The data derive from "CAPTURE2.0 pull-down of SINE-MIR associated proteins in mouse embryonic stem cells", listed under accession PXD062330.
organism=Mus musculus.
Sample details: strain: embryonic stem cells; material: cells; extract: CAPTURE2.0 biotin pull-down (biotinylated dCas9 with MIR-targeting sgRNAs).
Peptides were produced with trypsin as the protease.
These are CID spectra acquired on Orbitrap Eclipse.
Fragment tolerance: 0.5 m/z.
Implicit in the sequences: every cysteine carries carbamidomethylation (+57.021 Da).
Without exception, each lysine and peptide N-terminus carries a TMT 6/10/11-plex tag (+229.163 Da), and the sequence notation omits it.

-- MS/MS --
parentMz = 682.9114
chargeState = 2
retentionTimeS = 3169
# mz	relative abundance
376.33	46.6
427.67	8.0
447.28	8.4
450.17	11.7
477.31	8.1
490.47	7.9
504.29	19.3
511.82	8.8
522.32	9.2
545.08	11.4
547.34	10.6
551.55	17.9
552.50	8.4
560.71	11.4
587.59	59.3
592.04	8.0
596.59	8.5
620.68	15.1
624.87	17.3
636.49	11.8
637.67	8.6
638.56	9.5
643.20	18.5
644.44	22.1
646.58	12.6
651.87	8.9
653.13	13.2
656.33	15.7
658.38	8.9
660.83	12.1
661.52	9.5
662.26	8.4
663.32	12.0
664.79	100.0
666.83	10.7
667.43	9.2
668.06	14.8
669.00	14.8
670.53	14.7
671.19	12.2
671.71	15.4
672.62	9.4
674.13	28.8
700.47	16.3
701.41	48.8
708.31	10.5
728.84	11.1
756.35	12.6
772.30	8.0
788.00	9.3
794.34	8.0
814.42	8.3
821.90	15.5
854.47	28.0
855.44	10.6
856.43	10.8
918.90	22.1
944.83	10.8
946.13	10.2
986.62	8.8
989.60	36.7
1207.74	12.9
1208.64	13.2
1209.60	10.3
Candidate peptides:
#1 GYTIPIDK, probability 45%
#2 GYTIPLDK, probability 45%
#3 anything else, probability 10%
Matched peaks, assuming the first:
y(4): 701.41
y(1): 376.33
b(7): 989.60
prec-H2O++: 674.13
b(3): 551.55
b(2): 450.17
b(3) isotope: 552.50
y(5): 814.42